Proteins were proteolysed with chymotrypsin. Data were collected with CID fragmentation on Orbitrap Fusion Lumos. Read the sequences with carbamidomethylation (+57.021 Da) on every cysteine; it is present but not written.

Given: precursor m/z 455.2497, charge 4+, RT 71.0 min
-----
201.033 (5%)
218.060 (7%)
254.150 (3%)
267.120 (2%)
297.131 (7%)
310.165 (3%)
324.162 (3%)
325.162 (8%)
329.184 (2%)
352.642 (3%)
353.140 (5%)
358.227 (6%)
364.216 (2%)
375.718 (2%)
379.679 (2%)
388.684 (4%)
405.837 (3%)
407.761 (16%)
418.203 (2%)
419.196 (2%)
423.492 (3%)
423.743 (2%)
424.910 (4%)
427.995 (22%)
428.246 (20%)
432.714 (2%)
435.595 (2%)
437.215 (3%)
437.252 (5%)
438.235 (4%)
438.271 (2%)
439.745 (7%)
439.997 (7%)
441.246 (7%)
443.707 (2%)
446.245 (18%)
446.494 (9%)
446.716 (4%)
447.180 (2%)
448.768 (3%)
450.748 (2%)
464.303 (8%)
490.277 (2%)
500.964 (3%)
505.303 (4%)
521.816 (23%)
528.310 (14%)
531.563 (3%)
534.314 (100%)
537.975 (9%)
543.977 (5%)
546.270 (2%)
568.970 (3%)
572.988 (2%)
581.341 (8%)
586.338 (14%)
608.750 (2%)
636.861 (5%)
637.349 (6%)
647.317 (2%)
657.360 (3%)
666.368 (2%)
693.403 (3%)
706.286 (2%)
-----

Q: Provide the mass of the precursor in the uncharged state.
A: 1816.970 Da, found by subtracting 1.00728 from the m/z and multiplying the difference by 4.

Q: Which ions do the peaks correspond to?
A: [(358.227, "y6^2"), (407.761, "y7^2 +V"), (464.303, "y8^2 +L"), (521.816, "y9^2 +D"), (586.338, "y10^2 +E"), (636.861, "y11^2 +T"), (424.910, "y11^3"), (693.403, "y12^2 +L"), (505.303, "y13^3 +K"), (534.314, "y14^3 +S"), (218.060, "b2 +GC"), (546.270, "b5 +SKL"), (647.317, "b6 +T"), (324.162, "b6^2"), (388.684, "b7^2 +E"), (379.679, "b7-18^2"), (450.748, "parent-18^4")]

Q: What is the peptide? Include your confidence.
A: GCSKLTEDLVARVEKL [near certain]

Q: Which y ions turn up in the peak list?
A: y6, y7, y8, y9, y10, y11, y12, y13 and y14.